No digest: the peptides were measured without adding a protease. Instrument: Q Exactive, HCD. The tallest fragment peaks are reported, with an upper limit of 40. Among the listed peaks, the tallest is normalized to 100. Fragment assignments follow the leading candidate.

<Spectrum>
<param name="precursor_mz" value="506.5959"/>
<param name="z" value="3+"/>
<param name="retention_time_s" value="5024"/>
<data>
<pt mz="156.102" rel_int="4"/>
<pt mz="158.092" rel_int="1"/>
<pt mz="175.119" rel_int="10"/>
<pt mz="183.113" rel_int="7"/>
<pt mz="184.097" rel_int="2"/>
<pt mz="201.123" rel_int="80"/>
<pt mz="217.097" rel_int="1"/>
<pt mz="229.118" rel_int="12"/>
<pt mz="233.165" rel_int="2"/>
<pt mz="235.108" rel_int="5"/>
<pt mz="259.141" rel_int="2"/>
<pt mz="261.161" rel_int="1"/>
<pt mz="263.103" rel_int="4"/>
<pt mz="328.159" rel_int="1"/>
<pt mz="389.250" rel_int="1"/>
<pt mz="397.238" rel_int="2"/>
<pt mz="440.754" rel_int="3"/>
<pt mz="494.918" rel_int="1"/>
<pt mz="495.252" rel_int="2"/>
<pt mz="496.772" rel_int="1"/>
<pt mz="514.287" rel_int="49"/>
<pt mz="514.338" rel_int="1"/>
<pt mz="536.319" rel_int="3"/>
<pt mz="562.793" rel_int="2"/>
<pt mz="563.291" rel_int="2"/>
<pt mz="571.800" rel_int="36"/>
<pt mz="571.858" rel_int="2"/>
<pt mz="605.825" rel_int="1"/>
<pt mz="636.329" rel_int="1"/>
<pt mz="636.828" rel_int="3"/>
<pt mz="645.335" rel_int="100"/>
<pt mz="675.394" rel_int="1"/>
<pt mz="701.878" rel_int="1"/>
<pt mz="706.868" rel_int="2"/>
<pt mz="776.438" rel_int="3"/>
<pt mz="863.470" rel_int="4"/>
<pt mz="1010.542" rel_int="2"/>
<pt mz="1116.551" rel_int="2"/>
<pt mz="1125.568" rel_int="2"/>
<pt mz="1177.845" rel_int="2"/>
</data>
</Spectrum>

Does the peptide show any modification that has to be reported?
No, none to report.

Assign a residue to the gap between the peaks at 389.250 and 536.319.
Spacing 147.069 -> phenylalanine (F), residue mass 147.068.

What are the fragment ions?
175.119 (y1); 389.250 (y3); 536.319 (y4); 397.238 (y6^2); 440.754 (y7^2); 514.287 (y8^2); 571.800 (y9^2); 645.335 (y10^2); 701.878 (y11^2); 229.118 (b2); 158.092 (y1-NH3); 259.141 (y2-NH3); 675.394 (y5-NH3); 776.438 (y6-NH3); 863.470 (y7-NH3); 1010.542 (y8-NH3); 1125.568 (y9-NH3); 562.793 (y9-H2O^2); 563.291 (y9-NH3^2); 636.329 (y10-H2O^2); 636.828 (y10-NH3^2); 201.123 (a2); 217.097 (internal FS-H2O); 233.165 (internal LF-CO); 235.108 (internal FS); 261.161 (internal LF); 263.103 (internal FD)

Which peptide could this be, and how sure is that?
DLFDFSTRFITR
Match confidence: 99%

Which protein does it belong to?
WD repeat-containing protein 18 (WDR18, Q9BV38), residues 418 to 429.

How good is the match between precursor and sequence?
The theoretical m/z is 506.5964, which gives an error of -1.0 ppm.

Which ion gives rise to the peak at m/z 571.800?
m/z 571.800: y9^2, the last 9 residues (DFSTRFITR), charge 2+.